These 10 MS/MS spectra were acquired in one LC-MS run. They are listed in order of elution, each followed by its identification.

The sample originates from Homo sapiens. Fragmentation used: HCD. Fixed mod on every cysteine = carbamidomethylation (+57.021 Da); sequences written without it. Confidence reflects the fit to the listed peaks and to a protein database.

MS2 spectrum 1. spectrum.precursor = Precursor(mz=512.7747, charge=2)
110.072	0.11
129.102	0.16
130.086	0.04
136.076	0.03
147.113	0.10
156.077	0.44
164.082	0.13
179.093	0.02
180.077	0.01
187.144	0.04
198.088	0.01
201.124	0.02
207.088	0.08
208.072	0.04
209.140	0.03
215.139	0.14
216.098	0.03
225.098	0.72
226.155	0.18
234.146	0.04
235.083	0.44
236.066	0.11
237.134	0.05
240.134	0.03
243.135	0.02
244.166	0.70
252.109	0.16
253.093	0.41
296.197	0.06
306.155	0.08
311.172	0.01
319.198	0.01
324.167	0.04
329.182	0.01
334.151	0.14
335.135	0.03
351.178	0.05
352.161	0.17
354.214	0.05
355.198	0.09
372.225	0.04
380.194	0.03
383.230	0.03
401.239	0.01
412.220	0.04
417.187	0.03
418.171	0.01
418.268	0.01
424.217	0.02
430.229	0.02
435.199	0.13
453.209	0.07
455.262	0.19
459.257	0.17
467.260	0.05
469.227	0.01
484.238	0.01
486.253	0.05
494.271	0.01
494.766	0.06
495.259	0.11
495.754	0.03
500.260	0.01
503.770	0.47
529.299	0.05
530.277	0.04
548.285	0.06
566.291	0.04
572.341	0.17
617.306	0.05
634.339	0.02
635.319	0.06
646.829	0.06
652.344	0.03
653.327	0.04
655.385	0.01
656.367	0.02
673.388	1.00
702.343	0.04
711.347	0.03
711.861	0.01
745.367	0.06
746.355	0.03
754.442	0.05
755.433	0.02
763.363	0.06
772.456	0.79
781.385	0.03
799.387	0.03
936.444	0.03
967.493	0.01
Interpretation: N(+0.98)HVTLSQPK
Reliability: very high
Source protein: Beta-2-microglobulin (B2M, P61769)
Taxon: Homo sapiens
Peaks accounted for: y6 (673.39); y7 (772.46); a2 (225.10); y2 (244.17); prec-18^2 (503.77); b2-18 (235.08); b2 (253.09); y8^2 (455.26); y2-18 (226.16); b3 (352.16); y5 (572.34); y4 (459.26); y1-18 (129.10); b3-18 (334.15); TL internal (215.14); b4-18 (435.20); immonium H (110.07); b2-17 (236.07); y1 (147.11); y3-17 (355.20); b4 (453.21); b5-18 (548.29); b6-18 (635.32); y3-18 (354.21); y7-18 (754.44); HV internal (237.13); TL-28 internal (187.14); y3 (372.23); y1-17 (130.09); b5 (566.29); b6 (653.33); a3 (324.17); HV-28 internal (209.14); SQ internal (216.10); b3-17 (335.14); b7 (781.39); TLSQ internal (430.23); VT internal (201.12); y7-17 (755.43); y6-17 (656.37); LSQ internal (329.18); VTLS internal (401.24); LSQ-18 internal (311.17); SQ-18 internal (198.09)

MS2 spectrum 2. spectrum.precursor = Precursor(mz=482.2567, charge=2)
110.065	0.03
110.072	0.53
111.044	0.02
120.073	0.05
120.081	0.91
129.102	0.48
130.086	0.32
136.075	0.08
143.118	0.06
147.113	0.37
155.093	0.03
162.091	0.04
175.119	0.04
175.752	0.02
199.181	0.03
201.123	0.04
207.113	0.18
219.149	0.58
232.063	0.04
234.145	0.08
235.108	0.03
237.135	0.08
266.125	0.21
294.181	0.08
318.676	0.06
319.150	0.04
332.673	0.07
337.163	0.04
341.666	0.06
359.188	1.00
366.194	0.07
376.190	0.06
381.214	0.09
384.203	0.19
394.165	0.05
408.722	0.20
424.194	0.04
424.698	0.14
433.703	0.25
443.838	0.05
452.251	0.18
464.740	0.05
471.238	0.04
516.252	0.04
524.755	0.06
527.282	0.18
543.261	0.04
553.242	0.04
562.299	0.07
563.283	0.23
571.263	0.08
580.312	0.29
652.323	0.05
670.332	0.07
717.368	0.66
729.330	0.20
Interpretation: FVHQASFK
Reliability: very high
Source protein: E3 SUMO-protein ligase RanBP2 (RANBP2, P49792)
Taxon: Homo sapiens
Peaks accounted for: y6^2 (359.19); immonium F (120.08); y6 (717.37); a2 (219.15); immonium H (110.07); y1-18 (129.10); y1 (147.11); y1-17 (130.09); y5 (580.31); y5-17 (563.28); HQ internal (266.13); y7^2 (408.72); b3 (384.20); SF-28 internal (207.11); y4 (452.25); y3 (381.21); y2 (294.18); VH internal (237.14); b3-18 (366.19); y5-18 (562.30); b6 (670.33); b6-18 (652.32); HQAS internal (424.19); HQA internal (337.16); SF internal (235.11)

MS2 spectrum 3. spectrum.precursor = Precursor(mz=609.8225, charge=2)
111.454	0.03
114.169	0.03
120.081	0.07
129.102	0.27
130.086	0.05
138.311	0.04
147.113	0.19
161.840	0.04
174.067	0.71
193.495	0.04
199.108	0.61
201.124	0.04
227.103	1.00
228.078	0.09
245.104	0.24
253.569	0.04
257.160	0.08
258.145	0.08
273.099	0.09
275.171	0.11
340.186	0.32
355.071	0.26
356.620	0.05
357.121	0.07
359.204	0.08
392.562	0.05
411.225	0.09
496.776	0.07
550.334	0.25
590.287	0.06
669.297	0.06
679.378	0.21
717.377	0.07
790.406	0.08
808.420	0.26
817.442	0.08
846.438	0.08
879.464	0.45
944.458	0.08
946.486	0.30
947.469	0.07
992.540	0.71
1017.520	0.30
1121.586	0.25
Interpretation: PELAEEFKQK
Reliability: very high
Peaks accounted for: b2 (227.10); y8 (992.54); a2 (199.11); y7 (879.46); b3 (340.19); y1-18 (129.10); y6 (808.42); y9 (1121.59); y4 (550.33); y5 (679.38); y1 (147.11); y2 (275.17); b4 (411.23); y6-18 (790.41); y2-18 (257.16); y2-17 (258.15); b8 (944.46); y8^2 (496.78); immonium F (120.08); y1-17 (130.09)

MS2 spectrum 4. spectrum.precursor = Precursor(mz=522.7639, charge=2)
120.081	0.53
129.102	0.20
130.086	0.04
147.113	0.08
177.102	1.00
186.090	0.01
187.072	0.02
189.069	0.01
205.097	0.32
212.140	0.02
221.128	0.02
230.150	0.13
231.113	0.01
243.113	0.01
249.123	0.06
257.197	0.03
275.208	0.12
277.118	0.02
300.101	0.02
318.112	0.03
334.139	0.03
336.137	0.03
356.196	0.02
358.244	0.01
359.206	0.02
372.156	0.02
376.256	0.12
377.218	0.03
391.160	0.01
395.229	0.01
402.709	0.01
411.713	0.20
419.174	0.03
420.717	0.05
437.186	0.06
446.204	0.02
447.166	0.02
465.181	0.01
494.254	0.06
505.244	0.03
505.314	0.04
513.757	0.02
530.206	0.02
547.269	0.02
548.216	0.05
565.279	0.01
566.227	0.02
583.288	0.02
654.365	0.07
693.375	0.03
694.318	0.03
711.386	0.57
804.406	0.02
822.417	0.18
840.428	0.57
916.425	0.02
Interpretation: GFEGMFTKK
Reliability: very high
Source protein: E3 SUMO-protein ligase RanBP2 (RANBP2, P49792)
Taxon: Homo sapiens
Peaks accounted for: a2 (177.10); y7 (840.43); y6 (711.39); immonium F (120.08); b2 (205.10); y7-18^2 (411.71); y1-18 (129.10); y7-18 (822.42); TK internal (230.15); y2 (275.21); y3 (376.26); y1 (147.11); y5 (654.37); FT internal (249.12); GMFT internal (437.19); y8^2 (494.25); y7^2 (420.72); y1-17 (130.09); y4-18 (505.31); b3 (334.14); y2-18 (257.20); FTK internal (377.22); y6-18 (693.38); EGM internal (318.11); GMF internal (336.14); FTK-18 internal (359.21); TK-18 internal (212.14); EG internal (187.07); FE internal (277.12); EGM-18 internal (300.10); y6^2 (356.20); prec-18^2 (513.76); FT-28 internal (221.13); y3-18 (358.24); b4 (391.16); FT-18 internal (231.11); FEGM internal (465.18); GM internal (189.07)

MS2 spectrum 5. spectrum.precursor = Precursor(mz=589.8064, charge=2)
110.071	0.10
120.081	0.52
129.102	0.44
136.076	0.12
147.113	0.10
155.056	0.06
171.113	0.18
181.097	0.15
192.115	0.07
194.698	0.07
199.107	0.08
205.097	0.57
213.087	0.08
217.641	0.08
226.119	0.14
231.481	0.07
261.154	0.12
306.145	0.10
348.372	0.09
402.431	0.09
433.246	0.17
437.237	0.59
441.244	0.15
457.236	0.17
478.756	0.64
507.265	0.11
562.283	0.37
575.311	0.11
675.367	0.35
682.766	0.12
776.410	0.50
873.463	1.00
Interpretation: FGTPTLETANK
Reliability: very high
Source protein: E3 SUMO-protein ligase RanBP2 (RANBP2, P49792)
Taxon: Homo sapiens
Peaks accounted for: y8 (873.46); y9-18^2 (478.76); y8^2 (437.24); b2 (205.10); immonium F (120.08); y7 (776.41); y1-18 (129.10); y5 (562.28); y6 (675.37); TP-28 internal (171.11); TP-18 internal (181.10); y2 (261.15); y10-18^2 (507.27); y1 (147.11); b3 (306.15); TP internal (199.11)

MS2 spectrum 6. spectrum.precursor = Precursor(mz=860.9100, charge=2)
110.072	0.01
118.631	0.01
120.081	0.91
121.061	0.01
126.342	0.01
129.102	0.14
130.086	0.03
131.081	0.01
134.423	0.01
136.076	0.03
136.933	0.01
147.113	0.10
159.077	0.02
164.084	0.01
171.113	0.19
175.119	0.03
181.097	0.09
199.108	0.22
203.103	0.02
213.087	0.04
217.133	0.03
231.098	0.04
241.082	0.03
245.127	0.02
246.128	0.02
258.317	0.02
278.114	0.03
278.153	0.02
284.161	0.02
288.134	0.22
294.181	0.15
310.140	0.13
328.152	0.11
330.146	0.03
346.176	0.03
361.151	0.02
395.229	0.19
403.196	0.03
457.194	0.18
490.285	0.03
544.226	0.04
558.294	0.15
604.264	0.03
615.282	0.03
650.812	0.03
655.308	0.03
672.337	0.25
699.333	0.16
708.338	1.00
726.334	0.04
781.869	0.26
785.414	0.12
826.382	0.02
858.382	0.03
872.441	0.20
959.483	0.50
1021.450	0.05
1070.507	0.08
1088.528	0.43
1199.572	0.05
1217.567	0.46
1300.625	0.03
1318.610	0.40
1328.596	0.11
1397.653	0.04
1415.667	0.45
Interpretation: ASFPTEESSINYTFK
Reliability: very high
Peaks accounted for: y12^2 (708.34); immonium F (120.08); y8 (959.48); y10 (1217.57); y12 (1415.67); y9 (1088.53); y11 (1318.61); y13^2 (781.87); y5 (672.34); PT internal (199.11); b3-18 (288.13); y7 (872.44); y3 (395.23); PT-28 internal (171.11); PTEE internal (457.19); y12-18^2 (699.33); y2 (294.18); y4 (558.29); y1-18 (129.10); PTE-18 internal (310.14); y6 (785.41); PTE internal (328.15); y1 (147.11); PT-18 internal (181.10); y9-18 (1070.51); y10-18 (1199.57); TE internal (231.10); y12-18 (1397.65); TE-18 internal (213.09); PTEES internal (544.23); FP-28 internal (217.13); b6-18 (615.28); y11-18^2 (650.81); immonium Y (136.08); FPT internal (346.18); y11-18 (1300.63); y1-17 (130.09); y5-17 (655.31); NY internal (278.11); b4 (403.20); b2 (159.08); FP internal (245.13); a3 (278.15); TE-28 internal (203.10); a2 (131.08)

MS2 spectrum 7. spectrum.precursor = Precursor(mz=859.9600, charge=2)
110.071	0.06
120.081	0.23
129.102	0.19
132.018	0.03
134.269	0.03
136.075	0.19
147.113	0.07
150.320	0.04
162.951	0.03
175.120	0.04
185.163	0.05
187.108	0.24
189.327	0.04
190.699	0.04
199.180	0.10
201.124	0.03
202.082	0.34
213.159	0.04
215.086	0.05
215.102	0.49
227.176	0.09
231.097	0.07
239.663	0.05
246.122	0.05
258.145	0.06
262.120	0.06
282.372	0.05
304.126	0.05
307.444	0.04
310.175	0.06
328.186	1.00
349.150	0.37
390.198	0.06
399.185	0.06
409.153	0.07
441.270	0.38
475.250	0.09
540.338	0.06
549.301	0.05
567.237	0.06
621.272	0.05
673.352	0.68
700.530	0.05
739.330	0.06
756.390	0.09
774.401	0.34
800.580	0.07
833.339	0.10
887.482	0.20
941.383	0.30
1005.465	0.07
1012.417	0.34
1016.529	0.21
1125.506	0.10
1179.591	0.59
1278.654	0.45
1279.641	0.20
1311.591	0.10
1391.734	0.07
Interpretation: DVLIVYELTPTAEQK
Reliability: high
Source protein: E3 SUMO-protein ligase RanBP2 (RANBP2, P49792)
Taxon: Homo sapiens
Peaks accounted for: b3 (328.19); y6 (673.35); y10 (1179.59); b2 (215.10); y11 (1278.65); b4 (441.27); y7 (774.40); a2 (187.11); y9 (1016.53); y8 (887.48); y1-18 (129.10); immonium Y (136.08); LI-28 internal (199.18); y4 (475.25); LI internal (227.18); y7-18 (756.39); y1 (147.11); y12 (1391.73); b3-18 (310.18); b5 (540.34); PTAE internal (399.19); y2-17 (258.15); VL-28 internal (185.16); VL internal (213.16)

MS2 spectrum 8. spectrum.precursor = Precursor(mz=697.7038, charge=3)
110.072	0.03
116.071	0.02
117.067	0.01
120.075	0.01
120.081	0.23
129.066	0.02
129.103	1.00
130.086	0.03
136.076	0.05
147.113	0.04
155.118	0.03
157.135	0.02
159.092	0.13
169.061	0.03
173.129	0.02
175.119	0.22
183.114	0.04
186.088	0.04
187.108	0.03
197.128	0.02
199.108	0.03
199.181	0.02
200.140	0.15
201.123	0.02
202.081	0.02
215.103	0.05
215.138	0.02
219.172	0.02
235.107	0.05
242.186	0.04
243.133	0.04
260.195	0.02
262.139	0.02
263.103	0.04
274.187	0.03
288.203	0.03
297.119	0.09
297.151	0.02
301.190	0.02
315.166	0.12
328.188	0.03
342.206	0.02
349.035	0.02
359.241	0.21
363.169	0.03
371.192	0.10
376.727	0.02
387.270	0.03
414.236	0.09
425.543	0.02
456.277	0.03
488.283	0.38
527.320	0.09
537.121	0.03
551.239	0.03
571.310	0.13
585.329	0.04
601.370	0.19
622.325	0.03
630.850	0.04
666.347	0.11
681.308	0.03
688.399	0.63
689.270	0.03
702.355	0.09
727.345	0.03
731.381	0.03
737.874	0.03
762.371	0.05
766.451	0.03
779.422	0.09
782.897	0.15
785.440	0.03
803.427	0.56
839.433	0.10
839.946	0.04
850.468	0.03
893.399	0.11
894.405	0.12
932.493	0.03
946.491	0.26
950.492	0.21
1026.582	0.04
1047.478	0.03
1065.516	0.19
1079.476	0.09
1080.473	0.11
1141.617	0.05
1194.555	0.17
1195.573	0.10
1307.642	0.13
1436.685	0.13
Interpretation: AKDVIKEIEDFDSLEALR
Reliability: very high
Source protein: Ran GTPase-activating protein 1 (RANGAP1, P46060)
Taxon: Homo sapiens
Peaks accounted for: y6 (688.40); y7 (803.43); y4 (488.28); y16^2 (946.49); immonium F (120.08); y1 (175.12); y8 (950.49); y3 (359.24); y9 (1065.52); y5 (601.37); y10 (1194.56); b2 (200.14); y13^2 (782.90); b10^2 (571.31); y12 (1436.69); y11 (1307.64); b3 (315.17); y14^2 (839.43); b4 (414.24); b5 (527.32); b12^2 (702.36); b10 (1141.62); DF-28 internal (235.11); DV internal (215.10); b9 (1026.58); b2-17 (183.11); DF internal (263.10); IK internal (242.19); EI internal (243.13); DVI internal (328.19); y2 (288.20); DV-28 internal (187.11); b4-17^2 (199.11); y8-18 (932.49); b7-18 (766.45); SL-28 internal (173.13); b3-18 (297.15); y5^2 (301.19); SL internal (201.12); EI-28 internal (215.14)

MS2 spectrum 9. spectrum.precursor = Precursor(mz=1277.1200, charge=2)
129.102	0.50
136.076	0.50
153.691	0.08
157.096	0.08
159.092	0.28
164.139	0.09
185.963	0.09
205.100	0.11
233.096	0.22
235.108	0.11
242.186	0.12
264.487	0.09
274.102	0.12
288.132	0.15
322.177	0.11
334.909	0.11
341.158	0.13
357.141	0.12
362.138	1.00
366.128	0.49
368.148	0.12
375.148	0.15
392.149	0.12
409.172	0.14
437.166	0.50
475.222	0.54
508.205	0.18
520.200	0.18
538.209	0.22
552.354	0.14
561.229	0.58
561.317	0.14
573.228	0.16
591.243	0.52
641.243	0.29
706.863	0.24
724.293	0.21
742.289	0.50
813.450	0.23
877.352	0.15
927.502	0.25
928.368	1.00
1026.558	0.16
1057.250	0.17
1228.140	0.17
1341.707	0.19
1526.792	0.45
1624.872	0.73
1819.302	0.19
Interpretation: TMELKPLNVSNNALVWTASDYAD with an M+1 precursor
Reliability: high
Source protein: E3 SUMO-protein ligase RanBP2 (RANBP2, P49792)
Taxon: Homo sapiens
Peaks accounted for: b3 (362.14); y8 (928.37); b15 (1624.87); b4 (475.22); ASDY internal (437.17); immonium Y (136.08); y7 (742.29); SDY internal (366.13); y6 (641.24); immonium W (159.09); b8 (927.50); b13^2 (706.86); b7 (813.45); b2 (233.10); b9 (1026.56); TASD internal (375.15); WT internal (288.13); LK internal (242.19); ASD internal (274.10); y3 (368.15); a2 (205.10); YA internal (235.11)

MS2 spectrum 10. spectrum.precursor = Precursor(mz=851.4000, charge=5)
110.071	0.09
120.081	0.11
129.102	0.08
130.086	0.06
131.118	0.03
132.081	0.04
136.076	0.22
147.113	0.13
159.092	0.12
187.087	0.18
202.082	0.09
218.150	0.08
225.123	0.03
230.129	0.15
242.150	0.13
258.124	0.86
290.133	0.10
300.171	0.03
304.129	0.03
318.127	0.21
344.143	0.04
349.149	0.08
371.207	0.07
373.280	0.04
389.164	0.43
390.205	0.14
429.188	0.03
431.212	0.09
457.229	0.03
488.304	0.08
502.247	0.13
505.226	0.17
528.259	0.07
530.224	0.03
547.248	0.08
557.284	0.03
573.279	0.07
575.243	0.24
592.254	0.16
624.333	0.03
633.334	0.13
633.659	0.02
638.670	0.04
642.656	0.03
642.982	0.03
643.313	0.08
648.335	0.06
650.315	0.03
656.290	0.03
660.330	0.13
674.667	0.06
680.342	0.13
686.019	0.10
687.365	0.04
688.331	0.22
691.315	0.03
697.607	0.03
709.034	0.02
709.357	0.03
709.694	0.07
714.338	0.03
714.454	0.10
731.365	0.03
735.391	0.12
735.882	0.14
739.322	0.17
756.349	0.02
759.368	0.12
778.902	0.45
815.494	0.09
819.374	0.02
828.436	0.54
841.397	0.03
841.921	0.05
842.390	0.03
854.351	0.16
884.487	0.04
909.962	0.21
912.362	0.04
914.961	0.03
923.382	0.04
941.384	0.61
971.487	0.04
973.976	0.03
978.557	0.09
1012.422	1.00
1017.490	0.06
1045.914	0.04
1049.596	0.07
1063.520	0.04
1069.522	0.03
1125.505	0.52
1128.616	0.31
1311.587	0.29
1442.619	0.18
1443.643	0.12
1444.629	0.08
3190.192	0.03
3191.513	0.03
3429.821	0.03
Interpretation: (+43.01)-KVCANHWITTTMNLKPLSGSDRAWMWLASDFSDGDAK
Reliability: high
Peaks accounted for: y10 (1012.42); y9 (941.38); y11 (1125.51); AWM internal (389.16); y12 (1311.59); AWMW internal (575.24); y13 (1442.62); y4-17^2 (187.09); y5 (505.23); y7 (739.32); y8 (854.35); y6 (592.25); y1 (147.11); b4 (502.25); immonium W (159.09); immonium F (120.08); immonium H (110.07); b3 (431.21); y2 (218.15); y1-18 (129.10); WLA internal (371.21); y1-17 (130.09); y9-18 (923.38); y12^2 (656.29)